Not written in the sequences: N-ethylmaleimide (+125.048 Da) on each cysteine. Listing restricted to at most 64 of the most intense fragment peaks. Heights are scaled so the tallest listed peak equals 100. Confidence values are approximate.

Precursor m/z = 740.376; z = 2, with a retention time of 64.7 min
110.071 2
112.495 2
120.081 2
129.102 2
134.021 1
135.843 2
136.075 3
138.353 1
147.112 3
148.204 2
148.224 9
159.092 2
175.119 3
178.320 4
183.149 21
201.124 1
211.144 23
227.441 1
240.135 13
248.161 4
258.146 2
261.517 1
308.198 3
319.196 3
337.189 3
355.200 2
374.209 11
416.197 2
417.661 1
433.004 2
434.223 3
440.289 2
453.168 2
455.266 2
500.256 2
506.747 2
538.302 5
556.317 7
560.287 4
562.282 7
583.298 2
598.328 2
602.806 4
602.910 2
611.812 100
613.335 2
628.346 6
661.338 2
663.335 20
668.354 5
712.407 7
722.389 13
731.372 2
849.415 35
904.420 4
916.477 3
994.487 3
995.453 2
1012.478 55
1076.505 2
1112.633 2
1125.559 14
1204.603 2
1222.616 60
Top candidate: GSIPLYWTQDATK
Confidence: 99%
Mods: none
Elemental formula: C68H102N16O21
Theoretical neutral mass: 1478.7405 Da
Bonds covered: 11 of 12
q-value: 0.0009
Observed mass: 1478.737 Da
Residues whose order the peaks leave open: G1-S2
Annotation: 129.102 y1-H2O, 136.075 imm. Y, 147.112 y1, 159.092 imm. W, 183.149 int IP-CO, 201.124 int SI, 211.144 int IP, 240.135 b3-H2O, 248.161 y2, 258.146 b3, 319.196 y3, 337.189 b4-H2O, 355.200 b4, 374.209 int PLY, 416.197 int WTQ, 434.223 y4, 506.747 y8++, 560.287 int PLYW, 562.282 y5, 602.806 y10-H2O++, 611.812 y10++, 613.335 b6-H2O, 661.338 int PLYWT, 663.335 y6, 668.354 y11++, 731.372 precursor-H2O++, 849.415 y7, 995.453 y8-NH3, 1012.478 y8, 1125.559 y9, 1204.603 y10-H2O, 1222.616 y10

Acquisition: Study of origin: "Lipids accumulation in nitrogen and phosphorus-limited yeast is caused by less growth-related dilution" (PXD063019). The study covers Yarrowia lipolytica and Rhodotorula toruloides. Experimental condition: strain: IFO0880; material: cells; method: label-free data-dependent acquisition, Orbitrap Fusion Lumos. Digestion protease: trypsin. Fragmentation: HCD.